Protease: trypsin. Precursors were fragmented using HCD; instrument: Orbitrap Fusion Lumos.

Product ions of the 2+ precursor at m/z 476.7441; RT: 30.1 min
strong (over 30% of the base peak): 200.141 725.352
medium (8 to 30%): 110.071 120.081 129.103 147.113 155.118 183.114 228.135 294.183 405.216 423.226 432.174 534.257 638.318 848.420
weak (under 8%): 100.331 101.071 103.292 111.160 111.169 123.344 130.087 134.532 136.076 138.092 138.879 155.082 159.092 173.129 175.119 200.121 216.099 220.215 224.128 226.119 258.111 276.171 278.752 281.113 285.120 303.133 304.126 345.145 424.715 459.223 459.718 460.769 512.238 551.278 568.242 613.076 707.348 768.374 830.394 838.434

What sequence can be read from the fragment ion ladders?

With a charge of 2+, the precursor at m/z 476.7441 amounts to 951.474 Da as a neutral molecule.

y fragments, read from the C-terminus, starting with one water and one proton (19.018):
y1 147.113: +128.095 = K
y2 294.183: +147.070 = F
y3 423.226: +129.043 = E
y5 638.318: +215.092 = tentatively N + T, or Q + S, order unknown
y6 725.352: +87.034 = S
y7 838.434: +113.082 = L/I
Beyond the last y ion, up to the whole peptide (MH+): 114.05 = N

Combined: NLS<gap 215.092>EFK. These steps give only the mass of each gap. I and L are not distinguished.

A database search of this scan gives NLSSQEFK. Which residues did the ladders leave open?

215.092 = SQ (calculated 215.091)
Whole peptide: calculated 951.466 Da, measured 951.474.

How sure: near certain, 99%
Fragment matches: imm. Q = 101.07, imm. F = 120.08, y1-18 = 129.10, y1-17 = 130.09, y1 = 147.11, a2 = 200.14, int. SQ = 216.10, b2 = 228.14, int. QE = 258.11, y2-18 = 276.17, int. SSQ-18 = 285.12, y2 = 294.18, int. SSQ = 303.13, int. SQE = 345.15, y3-18 = 405.22, y3 = 423.23, int. SSQE = 432.17, y4-17 = 534.26, y5 = 638.32, y6 = 725.35, y7 = 838.43